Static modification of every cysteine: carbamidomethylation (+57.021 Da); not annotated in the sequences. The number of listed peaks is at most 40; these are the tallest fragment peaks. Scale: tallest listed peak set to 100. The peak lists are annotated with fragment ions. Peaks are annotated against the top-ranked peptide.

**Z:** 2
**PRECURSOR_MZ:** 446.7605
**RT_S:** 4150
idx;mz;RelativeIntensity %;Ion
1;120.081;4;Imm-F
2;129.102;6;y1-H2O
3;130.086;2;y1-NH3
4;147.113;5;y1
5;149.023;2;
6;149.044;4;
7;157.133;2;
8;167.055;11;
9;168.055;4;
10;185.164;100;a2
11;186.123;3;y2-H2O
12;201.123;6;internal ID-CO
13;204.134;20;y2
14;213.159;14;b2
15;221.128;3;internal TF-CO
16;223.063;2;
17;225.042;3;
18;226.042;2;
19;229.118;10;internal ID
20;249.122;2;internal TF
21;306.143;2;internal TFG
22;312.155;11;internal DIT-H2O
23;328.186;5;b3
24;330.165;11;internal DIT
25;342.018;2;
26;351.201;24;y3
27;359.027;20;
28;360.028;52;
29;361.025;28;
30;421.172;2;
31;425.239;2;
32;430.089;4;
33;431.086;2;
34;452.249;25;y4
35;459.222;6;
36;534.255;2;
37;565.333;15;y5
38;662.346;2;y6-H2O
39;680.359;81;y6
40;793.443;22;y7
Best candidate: VIDITFGK - 0.99
PTMs: none
Molecular formula: C42H69N9O12
Matched intensity: 72%
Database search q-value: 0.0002
Measured neutral mass: 891.506 Da

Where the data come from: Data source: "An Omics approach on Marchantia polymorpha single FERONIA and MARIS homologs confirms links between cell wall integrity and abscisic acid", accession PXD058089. The sample was sourced from Marchantia polymorpha. Sample conditions: run type: fraction series; material: thallus with rhizoids; pooled conditions: Tak-1, Tak-2, Mpfer-1, Mpmri-1; extract: strong cation exchange fractionation; fraction: SCX fraction 6. The peptides come from proteins digested with trypsin. Recorded with HCD fragmentation (instrument: Q Exactive Plus).